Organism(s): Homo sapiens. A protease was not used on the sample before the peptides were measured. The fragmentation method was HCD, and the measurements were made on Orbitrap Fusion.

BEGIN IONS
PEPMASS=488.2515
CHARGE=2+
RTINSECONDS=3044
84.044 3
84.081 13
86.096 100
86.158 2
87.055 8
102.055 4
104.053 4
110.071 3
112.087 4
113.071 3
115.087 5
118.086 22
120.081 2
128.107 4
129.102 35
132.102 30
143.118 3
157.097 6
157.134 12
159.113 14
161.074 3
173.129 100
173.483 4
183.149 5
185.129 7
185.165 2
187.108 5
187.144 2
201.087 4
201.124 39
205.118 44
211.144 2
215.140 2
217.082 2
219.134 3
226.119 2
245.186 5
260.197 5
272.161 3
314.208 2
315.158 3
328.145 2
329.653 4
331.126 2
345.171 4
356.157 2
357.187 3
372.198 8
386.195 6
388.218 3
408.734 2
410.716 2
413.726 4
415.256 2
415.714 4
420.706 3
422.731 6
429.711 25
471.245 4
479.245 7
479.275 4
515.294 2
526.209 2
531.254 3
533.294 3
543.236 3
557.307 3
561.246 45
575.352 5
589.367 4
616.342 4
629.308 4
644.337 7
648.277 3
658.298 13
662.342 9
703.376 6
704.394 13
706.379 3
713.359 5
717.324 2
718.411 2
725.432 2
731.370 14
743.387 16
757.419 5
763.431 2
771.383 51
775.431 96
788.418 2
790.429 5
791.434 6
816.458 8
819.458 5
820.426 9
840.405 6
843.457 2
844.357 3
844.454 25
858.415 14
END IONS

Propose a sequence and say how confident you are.
GMRTDPLSV
Reliability: very strong

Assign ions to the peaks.
y(1) (118.086); y(2) (205.118); y(4) (415.256); b(3) (345.171); b(5) (561.246); b(6) (658.298); b(6)++ (329.653); b(7) (771.383); b(7)++ (386.195); b(8) (858.415); b(8)++ (429.711); y(2)-H2O (187.108); b(3)-NH3 (328.145); b(5)-H2O (543.236); b(8)-H2O (840.405); b(8)-H2O++ (420.706); a(2) (161.074); a(7) (743.387); prec-H2O++ (479.245); Imm-L/I (86.096); Imm-M (104.053); Imm-R-NH3 (112.087)

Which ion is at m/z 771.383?
m/z 771.383 corresponds to b(7), i.e. the first 7 residues (GMRTDPL), charge 1+.

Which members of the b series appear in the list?
b3, b5, b6, b7 and b8.

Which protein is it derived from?
Mesoderm induction early response protein 2 (MIER2, Q8N344), residues 396 to 404.